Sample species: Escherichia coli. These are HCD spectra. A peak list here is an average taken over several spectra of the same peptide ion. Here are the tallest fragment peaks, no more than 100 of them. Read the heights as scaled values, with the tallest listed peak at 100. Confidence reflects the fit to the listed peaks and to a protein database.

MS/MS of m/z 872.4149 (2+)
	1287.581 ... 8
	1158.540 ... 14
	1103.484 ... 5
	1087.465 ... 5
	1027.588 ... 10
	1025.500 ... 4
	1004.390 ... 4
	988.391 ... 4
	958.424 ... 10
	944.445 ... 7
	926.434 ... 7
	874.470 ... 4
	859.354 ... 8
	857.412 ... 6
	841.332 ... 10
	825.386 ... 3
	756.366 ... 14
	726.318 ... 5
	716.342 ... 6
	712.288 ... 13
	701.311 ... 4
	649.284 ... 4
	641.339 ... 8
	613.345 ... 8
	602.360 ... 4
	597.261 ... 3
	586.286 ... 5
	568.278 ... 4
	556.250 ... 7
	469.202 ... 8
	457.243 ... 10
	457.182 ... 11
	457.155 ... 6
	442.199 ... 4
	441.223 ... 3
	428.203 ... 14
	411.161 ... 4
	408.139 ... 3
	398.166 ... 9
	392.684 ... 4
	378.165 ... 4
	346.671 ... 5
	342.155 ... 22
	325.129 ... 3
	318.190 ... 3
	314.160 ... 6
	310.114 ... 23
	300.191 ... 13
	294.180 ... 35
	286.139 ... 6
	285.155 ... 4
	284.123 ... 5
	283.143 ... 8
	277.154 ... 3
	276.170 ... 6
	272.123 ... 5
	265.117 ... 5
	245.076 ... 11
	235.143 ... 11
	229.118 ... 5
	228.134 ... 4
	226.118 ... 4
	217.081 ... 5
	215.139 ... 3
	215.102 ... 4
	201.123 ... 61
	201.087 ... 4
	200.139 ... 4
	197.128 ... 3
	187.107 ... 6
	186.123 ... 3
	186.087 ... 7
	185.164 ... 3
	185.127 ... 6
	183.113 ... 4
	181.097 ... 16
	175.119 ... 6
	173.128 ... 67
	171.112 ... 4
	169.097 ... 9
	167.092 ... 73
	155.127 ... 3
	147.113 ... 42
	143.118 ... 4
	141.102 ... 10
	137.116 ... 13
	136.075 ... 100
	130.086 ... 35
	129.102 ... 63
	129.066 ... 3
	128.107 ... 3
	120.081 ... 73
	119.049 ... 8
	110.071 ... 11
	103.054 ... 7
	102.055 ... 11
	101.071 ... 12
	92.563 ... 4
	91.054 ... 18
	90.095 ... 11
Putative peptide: TVVFH[+57.0215]DTSVDEYFK
Posterior probability: 99%
Also possible: none
Calculated mass: 1742.8152 Da
Matched intensity: 63%
Bond coverage: 12 of 13
Protein: Large ribosomal subunit protein bL31B (ykgM, P0A7N1)
Peak annotations:
147.11,y1
294.18,y2
457.24,y3
586.29,y4
701.31,y5
1103.48,y9
649.28,y10^2
201.12,b2
300.19,b3
641.34,b5
756.37,b6
857.41,b7
944.45,b8
1158.54,b10
1287.58,b11
129.10,y1-H2O
130.09,y1-NH3
276.17,y2-H2O
277.15,y2-NH3
568.28,y4-H2O
183.11,b2-H2O
926.43,b8-H2O
1025.50,b9-H2O
173.13,a2
613.35,a5
169.10,int SV-H2O
187.11,int SV
215.10,int VD
217.08,int DT
245.08,int DE
310.11,int H[+57.0215]D
314.16,int FH[+57.0215]-CO
342.16,int FH[+57.0215]
408.14,int DEY
411.16,int H[+57.0215]DT
441.22,int VFH[+57.0215]
457.18,int FH[+57.0215]D
556.25,int VFH[+57.0215]D
102.06,E immonium
110.07,H immonium
120.08,F immonium
136.08,Y immonium